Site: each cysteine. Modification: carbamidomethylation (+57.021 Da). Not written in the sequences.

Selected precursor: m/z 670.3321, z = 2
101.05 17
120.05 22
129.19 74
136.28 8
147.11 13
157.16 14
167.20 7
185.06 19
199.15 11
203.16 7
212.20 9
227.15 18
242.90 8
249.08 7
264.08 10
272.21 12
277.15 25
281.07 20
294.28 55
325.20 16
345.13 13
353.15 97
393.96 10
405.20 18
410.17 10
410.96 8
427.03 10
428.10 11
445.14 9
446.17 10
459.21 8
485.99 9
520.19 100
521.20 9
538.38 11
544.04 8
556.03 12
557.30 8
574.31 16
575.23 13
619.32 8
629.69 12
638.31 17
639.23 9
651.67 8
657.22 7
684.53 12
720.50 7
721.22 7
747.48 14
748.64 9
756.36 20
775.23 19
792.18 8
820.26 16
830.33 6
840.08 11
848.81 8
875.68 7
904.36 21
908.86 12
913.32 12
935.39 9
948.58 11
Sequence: KM[+15.9949]ESTGAVPEFK [99%]
Molecular formula: C58H94N14O20S
Monoisotopic mass: 1338.6490 Da
Error: +0.5 ppm
Intensity explained: 38%
Cleavages seen: 6 of 11
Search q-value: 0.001
Order not shown by the fragments: K1-E3, S4-T5, G6-A7, P9-E10
Fragment ions: 147.11: y1, 294.28: y2, 520.19: y4, 619.32: y5, 747.48: y7, 935.39: y9, 405.20: b3, 721.22: b7, 820.26: b8, 129.19: y1-18, 277.15: y2-17, 830.33: y8-18, 101.05: a1, 120.05: Imm-F, 521.20: y4+i

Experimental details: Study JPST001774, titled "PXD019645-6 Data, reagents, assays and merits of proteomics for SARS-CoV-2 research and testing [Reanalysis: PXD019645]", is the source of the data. The digesting enzyme was trypsin. Measurements were performed with Orbitrap Fusion Lumos as the instrument. Fragment tolerance: 0.5 m/z.